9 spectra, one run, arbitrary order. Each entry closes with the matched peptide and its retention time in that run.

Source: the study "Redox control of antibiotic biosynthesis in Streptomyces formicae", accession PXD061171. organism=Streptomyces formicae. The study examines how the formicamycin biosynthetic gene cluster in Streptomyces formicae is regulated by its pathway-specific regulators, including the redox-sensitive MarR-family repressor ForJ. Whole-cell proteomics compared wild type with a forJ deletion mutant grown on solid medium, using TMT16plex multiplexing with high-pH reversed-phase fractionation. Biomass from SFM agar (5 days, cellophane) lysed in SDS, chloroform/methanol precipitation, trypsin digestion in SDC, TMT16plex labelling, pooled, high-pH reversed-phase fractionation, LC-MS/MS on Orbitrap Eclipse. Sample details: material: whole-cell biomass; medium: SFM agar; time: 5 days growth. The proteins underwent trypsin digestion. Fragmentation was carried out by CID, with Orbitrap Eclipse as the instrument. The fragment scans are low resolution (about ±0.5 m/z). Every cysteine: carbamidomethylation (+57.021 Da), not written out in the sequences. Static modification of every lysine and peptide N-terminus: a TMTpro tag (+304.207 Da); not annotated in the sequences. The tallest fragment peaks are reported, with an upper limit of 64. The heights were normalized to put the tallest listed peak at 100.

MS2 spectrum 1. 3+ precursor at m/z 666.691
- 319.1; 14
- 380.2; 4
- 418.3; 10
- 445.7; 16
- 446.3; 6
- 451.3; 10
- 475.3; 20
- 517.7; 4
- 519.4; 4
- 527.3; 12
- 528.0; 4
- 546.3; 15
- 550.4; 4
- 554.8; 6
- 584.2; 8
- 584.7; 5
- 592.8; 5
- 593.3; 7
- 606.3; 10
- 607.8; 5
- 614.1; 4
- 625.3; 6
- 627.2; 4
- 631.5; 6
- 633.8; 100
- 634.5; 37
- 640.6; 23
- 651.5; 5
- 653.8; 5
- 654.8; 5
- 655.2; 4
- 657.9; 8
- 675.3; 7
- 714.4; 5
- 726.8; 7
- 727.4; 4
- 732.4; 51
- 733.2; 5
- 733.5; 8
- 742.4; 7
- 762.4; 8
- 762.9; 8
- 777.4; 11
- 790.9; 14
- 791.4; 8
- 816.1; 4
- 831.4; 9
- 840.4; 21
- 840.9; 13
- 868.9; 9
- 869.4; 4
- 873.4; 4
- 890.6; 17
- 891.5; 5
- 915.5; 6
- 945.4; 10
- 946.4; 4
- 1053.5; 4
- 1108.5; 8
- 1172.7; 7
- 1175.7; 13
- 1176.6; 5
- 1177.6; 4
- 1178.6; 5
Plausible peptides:
* ATGVSGIYNVGEAGVGSR, probability 0.99
Peak annotations:
- 633.8: b10²⁺
- 732.4: y8
- 840.4: b15²⁺
- 475.3: y5
- 890.6: b7
- 445.7: b7²⁺
- 546.3: y6
- 319.1: y3
- 790.9: b14²⁺
- 527.3: b8²⁺
- 777.4: b6
- 418.3: y4
- 945.4: y10
- 868.9: b16²⁺
- 831.4: y9
- 762.4: b13²⁺
- 1108.5: y11
- 584.2: b9²⁺
- 726.8: b12²⁺
- 675.3: y7
- 554.8: y11²⁺
- 891.5: b7 M+1
- 714.4: y8-H2O
- 1053.5: b8
- 946.4: y10 M+1
Retention time: 64.0 min

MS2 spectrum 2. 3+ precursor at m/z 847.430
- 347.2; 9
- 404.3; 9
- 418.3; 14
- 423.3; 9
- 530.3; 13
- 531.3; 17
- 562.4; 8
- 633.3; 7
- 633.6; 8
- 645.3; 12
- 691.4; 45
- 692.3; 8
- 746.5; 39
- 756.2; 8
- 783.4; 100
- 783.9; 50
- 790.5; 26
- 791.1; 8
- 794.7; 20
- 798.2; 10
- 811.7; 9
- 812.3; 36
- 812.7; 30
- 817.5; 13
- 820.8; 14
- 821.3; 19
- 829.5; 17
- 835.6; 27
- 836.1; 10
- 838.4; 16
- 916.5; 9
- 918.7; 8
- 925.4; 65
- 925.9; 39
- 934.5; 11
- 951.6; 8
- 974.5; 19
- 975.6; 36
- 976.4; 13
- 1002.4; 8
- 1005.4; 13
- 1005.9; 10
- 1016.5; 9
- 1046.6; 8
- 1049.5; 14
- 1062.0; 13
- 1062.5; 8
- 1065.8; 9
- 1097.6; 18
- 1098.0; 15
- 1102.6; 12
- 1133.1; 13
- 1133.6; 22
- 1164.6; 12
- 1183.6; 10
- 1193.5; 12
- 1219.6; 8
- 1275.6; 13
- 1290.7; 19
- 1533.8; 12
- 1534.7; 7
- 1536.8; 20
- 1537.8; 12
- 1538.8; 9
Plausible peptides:
* AADLAVEQYDNAGQVCLAATR, probability 0.99
Peak annotations:
- 783.4: b12²⁺
- 925.4: b15²⁺
- 691.4: y6
- 746.5: b5
- 975.6: y9
- 812.3: b13²⁺
- 790.5: y7
- 974.5: b7
- 1097.6: b18²⁺
- 531.3: y5
- 418.3: y4
- 1005.4: b16²⁺
- 817.5: a6
- 1062.0: b17²⁺
- 1133.1: b19²⁺
- 1275.6: y12
- 976.4: y9 M+1
- 1102.6: b8
- 1183.6: b20²⁺
- 347.2: y3
- 423.3: b6²⁺
- 916.5: b15-H2O²⁺
- 562.4: b3
- 1046.6: y10
- 918.7: y8
- 692.3: y6 M+1
- 633.3: b9²⁺
Retention time: 73.1 min

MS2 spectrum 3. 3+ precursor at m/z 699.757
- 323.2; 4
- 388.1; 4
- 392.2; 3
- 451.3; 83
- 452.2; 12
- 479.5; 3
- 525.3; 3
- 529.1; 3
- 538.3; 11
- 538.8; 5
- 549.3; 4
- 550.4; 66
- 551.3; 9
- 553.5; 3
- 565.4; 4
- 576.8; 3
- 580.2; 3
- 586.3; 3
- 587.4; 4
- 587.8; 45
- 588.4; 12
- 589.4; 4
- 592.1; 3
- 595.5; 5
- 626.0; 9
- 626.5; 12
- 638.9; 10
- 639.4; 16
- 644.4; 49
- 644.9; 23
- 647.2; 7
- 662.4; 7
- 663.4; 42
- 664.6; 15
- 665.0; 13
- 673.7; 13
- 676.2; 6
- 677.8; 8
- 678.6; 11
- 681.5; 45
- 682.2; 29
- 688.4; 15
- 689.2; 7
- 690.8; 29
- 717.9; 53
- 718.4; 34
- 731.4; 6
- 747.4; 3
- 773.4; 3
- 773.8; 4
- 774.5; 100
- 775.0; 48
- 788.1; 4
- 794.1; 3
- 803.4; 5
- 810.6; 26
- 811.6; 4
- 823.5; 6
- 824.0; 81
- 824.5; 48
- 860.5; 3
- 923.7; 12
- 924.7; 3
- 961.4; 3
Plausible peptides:
* AAAAVDSGAGVLFIVK, probability 0.99
Peak annotations:
- 774.5: b14²⁺
- 451.3: y1
- 824.0: b15²⁺
- 550.4: y2
- 717.9: b13²⁺
- 644.4: b12²⁺
- 587.8: b11²⁺
- 663.4: y3
- 810.6: y4
- 664.6: y3 M+1
- 688.4: b5
- 452.2: y1 M+1
- 923.7: y5
- 538.3: b10²⁺
- 638.9: y10-H2O²⁺
- 551.3: y2 M+1
- 803.4: b6
- 811.6: y4 M+1
- 924.7: y5 M+1
Retention time: 94.1 min

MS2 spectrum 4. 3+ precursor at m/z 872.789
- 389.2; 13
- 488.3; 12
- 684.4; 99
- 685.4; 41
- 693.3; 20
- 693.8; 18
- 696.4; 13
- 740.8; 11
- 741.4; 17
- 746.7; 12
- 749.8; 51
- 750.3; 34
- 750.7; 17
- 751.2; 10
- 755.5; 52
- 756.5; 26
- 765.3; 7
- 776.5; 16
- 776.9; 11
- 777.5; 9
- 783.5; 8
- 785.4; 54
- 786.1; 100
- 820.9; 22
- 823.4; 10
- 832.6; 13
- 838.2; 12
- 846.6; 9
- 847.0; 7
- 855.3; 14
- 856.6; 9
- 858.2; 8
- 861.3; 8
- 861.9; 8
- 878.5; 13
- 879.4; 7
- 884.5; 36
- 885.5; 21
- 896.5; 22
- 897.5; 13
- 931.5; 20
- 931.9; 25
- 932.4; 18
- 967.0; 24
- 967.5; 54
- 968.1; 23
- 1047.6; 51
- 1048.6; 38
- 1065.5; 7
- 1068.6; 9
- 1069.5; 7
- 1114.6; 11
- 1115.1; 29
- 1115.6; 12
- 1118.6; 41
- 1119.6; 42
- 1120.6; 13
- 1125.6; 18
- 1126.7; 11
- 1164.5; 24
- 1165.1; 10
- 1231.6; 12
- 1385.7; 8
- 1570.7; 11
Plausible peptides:
* VEYSLDGGPYLAYEAPVVVDR, probability 0.99
Peak annotations:
- 684.4: y6
- 967.5: b15²⁺
- 785.4: b12²⁺
- 755.5: y7
- 1047.6: y9
- 749.8: b11²⁺
- 685.4: y6 M+1
- 1118.6: y10
- 1048.6: y9 M+1
- 884.5: y8
- 1115.1: b18²⁺
- 756.5: y7 M+1
- 931.9: b14²⁺
- 1164.5: b19²⁺
- 896.5: b5
- 885.5: y8 M+1
- 693.3: b10²⁺
- 1125.6: b8
- 776.5: b12-H2O²⁺
- 696.4: b3
- 897.5: b5 M+1
- 389.2: y3
- 878.5: b5-H2O
- 746.7: y13²⁺
- 488.3: y4
- 1231.6: y11
- 1126.7: b8 M+1
- 1068.6: b7
- 783.5: b4
- 1385.7: b10
- 858.2: b13-H2O²⁺
- 861.3: y16²⁺
- 765.3: b4-H2O
- 1065.5: b17²⁺
- 1069.5: b7 M+1
- 879.4: b5-H2O M+1
Retention time: 88.0 min

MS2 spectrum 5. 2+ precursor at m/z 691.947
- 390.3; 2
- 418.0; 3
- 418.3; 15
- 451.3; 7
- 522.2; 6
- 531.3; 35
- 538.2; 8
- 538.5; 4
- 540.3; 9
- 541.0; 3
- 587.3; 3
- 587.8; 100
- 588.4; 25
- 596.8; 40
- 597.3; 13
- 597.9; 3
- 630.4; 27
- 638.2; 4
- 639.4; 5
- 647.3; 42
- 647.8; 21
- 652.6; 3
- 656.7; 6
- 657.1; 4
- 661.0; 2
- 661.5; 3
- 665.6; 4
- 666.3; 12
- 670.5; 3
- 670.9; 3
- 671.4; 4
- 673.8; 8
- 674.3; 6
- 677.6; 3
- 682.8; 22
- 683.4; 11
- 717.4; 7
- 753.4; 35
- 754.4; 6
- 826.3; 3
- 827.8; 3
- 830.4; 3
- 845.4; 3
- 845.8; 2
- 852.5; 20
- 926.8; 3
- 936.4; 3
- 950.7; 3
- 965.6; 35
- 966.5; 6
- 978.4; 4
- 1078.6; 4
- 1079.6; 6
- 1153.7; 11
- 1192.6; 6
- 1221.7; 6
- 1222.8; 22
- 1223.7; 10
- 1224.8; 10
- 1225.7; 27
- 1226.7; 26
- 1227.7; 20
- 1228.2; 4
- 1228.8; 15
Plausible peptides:
* LLVSQSK, probability 0.99
Peak annotations:
- 965.6: y6
- 753.4: y4
- 531.3: b2
- 630.4: b3
- 682.8: precursor-H2O²⁺
- 852.5: y5
- 418.3: b1
- 666.3: y3
- 538.2: y2
- 451.3: y1
- 717.4: b4
- 754.4: y4 M+1
- 966.5: y6 M+1
- 845.4: b5
- 390.3: a1
Retention time: 63.7 min

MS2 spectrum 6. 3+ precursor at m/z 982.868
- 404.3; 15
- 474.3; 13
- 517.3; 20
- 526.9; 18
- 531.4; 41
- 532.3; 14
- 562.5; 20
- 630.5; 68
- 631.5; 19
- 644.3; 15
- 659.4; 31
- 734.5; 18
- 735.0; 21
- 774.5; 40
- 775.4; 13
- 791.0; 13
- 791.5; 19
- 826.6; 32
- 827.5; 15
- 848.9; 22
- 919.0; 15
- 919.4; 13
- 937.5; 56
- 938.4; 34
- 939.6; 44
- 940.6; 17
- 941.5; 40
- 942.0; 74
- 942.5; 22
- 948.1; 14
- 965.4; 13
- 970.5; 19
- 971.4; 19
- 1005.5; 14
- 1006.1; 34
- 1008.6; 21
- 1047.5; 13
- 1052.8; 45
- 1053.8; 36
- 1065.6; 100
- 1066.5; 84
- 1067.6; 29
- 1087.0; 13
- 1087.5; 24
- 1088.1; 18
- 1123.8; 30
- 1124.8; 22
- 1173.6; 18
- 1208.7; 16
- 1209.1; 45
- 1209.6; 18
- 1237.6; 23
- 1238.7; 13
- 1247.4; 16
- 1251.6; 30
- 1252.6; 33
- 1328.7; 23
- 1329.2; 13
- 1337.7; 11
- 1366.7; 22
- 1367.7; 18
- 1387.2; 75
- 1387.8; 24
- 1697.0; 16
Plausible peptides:
* VLLPVLLADNDLDWGAYDGAGSLVR, probability 0.99
Peak annotations:
- 1065.6: y11
- 1066.5: y11 M+1
- 1387.2: b24²⁺
- 942.0: b14²⁺
- 630.5: b3
- 937.5: y9
- 1052.8: b7
- 939.6: b6
- 531.4: y5
- 774.5: y8
- 1053.8: b7 M+1
- 938.4: y9 M+1
- 826.6: b5
- 659.4: y7
- 1251.6: y12
- 1123.8: b8
- 1087.5: b17²⁺
- 1237.6: b21²⁺
- 1366.7: y13
- 1124.8: b8 M+1
- 848.9: b13²⁺
- 1008.6: y10
- 562.5: b8²⁺
- 517.3: b2
- 631.5: b3 M+1
- 970.5: b15²⁺
- 791.5: b12²⁺
- 1173.6: b19²⁺
- 1367.7: y13 M+1
- 734.5: b11²⁺
- 940.6: b6 M+1
- 1208.7: b20²⁺
- 827.5: b5 M+1
- 404.3: b1
- 1005.5: b16²⁺
- 948.1: y18²⁺
- 532.3: y5 M+1
- 775.4: y8 M+1
- 1047.5: y11-H2O
- 474.3: y4
- 919.4: y9-H2O
Retention time: 112.0 min

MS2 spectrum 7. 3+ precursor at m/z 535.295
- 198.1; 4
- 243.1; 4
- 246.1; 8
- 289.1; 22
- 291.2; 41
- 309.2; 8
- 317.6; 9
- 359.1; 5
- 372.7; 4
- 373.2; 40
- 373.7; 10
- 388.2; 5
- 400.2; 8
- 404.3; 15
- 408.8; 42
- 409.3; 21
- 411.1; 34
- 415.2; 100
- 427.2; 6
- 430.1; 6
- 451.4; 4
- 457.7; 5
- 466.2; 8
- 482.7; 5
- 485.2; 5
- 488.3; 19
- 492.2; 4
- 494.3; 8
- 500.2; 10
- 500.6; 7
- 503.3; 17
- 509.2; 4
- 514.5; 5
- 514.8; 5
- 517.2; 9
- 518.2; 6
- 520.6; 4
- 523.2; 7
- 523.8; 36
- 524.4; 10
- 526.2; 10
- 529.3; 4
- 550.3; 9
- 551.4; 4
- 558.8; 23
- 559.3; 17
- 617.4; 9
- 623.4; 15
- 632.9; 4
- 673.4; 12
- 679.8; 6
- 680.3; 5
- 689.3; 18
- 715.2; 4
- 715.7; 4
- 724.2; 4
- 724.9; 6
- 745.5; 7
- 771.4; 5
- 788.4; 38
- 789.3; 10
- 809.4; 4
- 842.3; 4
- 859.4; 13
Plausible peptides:
* VVNQADNAEIAR, probability 0.98
Peak annotations:
- 408.8: b5²⁺
- 788.4: y7
- 523.8: b7²⁺
- 558.8: b8²⁺
- 488.3: y4
- 559.3: y5
- 503.3: b2
- 404.3: b1
- 623.4: b9²⁺
- 859.4: y8
- 673.4: y6
- 789.3: y7 M+1
- 617.4: b3
- 466.2: b6²⁺
- 246.1: y2
- 494.3: y9²⁺
- 745.5: b4
- 679.8: b10²⁺
Retention time: 48.1 min

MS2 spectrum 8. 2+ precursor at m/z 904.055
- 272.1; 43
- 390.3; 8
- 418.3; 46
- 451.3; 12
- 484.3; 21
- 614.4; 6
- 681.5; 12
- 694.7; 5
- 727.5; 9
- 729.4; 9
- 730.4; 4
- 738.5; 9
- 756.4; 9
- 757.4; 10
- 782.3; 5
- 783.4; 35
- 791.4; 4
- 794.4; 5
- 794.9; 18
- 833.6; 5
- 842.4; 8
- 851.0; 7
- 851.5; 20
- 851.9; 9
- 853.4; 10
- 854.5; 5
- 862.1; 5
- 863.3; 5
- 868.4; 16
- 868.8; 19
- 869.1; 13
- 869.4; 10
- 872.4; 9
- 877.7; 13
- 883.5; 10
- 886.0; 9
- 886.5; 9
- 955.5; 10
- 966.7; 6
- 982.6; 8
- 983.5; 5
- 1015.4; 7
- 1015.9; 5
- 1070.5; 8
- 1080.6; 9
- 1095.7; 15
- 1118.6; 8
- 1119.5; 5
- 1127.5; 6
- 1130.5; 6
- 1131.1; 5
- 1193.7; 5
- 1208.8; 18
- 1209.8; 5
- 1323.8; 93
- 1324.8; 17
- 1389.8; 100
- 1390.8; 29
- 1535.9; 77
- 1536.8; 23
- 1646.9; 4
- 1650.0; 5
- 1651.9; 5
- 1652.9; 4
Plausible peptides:
* IPVIGVVLIDPDPR, probability 0.99
Peak annotations:
- 1389.8: y13
- 1323.8: b10
- 1535.9: b12
- 418.3: b1
- 272.1: y2
- 1390.8: y13 M+1
- 1536.8: b12 M+1
- 484.3: y4
- 1208.8: b9
- 1324.8: b10 M+1
- 1095.7: b8
- 883.5: b6
- 727.5: b4
- 1080.6: y10
- 982.6: b7
- 390.3: a1
- 614.4: b3
- 983.5: b7 M+1
- 1193.7: y11
- 1209.8: b9 M+1
Retention time: 102.3 min

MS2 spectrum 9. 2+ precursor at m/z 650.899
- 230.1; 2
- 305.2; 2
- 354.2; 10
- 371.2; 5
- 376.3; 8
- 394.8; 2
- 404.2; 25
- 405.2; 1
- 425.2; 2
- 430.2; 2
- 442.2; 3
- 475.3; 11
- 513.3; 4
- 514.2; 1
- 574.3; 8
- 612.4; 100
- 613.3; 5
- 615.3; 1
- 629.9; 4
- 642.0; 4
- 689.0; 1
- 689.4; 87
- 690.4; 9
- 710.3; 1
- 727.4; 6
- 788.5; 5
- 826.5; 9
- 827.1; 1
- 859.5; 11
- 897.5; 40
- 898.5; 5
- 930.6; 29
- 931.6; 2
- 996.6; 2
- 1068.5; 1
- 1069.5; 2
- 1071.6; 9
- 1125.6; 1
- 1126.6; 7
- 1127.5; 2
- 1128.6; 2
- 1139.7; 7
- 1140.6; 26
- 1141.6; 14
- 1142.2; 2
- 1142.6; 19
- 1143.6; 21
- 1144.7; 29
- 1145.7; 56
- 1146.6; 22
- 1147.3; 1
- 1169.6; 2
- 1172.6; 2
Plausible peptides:
* VAVDVAAPVR, probability 0.99
Peak annotations:
- 612.4: y6
- 689.4: b4
- 897.5: y9
- 930.6: b7
- 404.2: b1
- 859.5: b6
- 475.3: b2
- 354.2: y3-NH3
- 690.4: b4 M+1
- 826.5: y8
- 376.3: a1
- 574.3: b3
- 1126.6: b9
- 727.4: y7
- 613.3: y6 M+1
- 898.5: y9 M+1
- 788.5: b5
- 371.2: y3
- 513.3: y5
- 642.0: precursor-H2O²⁺
- 442.2: y4
- 425.2: y4-NH3
- 931.6: b7 M+1
- 1127.5: b9 M+1
- 514.2: y5 M+1
- 405.2: b1 M+1
Retention time: 62.2 min